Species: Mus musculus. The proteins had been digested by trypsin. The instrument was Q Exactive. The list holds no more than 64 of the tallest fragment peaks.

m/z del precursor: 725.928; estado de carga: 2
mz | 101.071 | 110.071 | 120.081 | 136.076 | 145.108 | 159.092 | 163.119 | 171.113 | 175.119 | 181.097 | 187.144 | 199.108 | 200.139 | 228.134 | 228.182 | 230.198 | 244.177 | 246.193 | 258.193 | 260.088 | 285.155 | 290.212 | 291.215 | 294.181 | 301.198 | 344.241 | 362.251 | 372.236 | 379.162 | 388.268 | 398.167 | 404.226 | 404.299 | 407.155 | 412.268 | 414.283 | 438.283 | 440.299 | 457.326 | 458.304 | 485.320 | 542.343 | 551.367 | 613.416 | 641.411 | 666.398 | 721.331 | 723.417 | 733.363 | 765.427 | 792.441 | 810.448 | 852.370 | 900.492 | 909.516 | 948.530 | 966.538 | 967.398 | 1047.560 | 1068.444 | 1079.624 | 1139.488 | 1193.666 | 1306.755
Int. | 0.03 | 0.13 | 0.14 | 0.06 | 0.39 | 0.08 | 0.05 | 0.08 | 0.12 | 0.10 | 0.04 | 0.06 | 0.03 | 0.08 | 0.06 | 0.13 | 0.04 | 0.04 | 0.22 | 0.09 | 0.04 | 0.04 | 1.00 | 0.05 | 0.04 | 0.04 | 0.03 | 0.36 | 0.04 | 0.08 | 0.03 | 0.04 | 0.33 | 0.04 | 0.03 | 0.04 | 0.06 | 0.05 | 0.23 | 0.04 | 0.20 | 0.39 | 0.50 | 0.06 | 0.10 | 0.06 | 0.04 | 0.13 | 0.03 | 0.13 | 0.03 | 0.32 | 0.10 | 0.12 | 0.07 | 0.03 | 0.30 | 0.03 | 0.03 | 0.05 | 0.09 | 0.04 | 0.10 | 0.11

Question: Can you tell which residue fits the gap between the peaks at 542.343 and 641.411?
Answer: Spacing 99.068 -> valine (V), residue mass 99.068.

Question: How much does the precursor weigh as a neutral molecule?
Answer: Mass (neutral) 1449.841 Da, computed as (m/z − 1.00728) × 2.

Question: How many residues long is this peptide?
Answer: The peptide is 11 residues long.

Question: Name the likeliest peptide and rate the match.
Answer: [+144.1021]-LNLGVSGDFIK[+144.1021]
ID confidence: very high

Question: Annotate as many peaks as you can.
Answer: 120.081 (imm. F) | 145.108 (cleaved tag) | 171.113 (internal-LG) | 200.139 (internal-NL-CO) | 228.134 (internal-NL) | 230.198 (a1) | 258.193 (b1) | 260.088 (internal-SGD) | 285.155 (internal-NLG) | 291.215 (y1) | 344.241 (a2) | 372.236 (b2) | 404.299 (y2) | 407.155 (internal-SGDF) | 457.326 (a3) | 485.320 (b3) | 542.343 (b4) | 551.367 (y3) | 613.416 (a5) | 641.411 (b5) | 666.398 (y4) | 723.417 (y5) | 792.441 (y6-H2O) | 810.448 (y6) | 900.492 (b8) | 909.516 (y7) | 948.530 (y8-H2O) | 966.538 (y8) | 1047.560 (b9) | 1079.624 (y9) | 1193.666 (y10)

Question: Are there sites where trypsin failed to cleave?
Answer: None present.

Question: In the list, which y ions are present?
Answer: y1, y2, y3, y4, y5, y6, y7, y8, y9 and y10.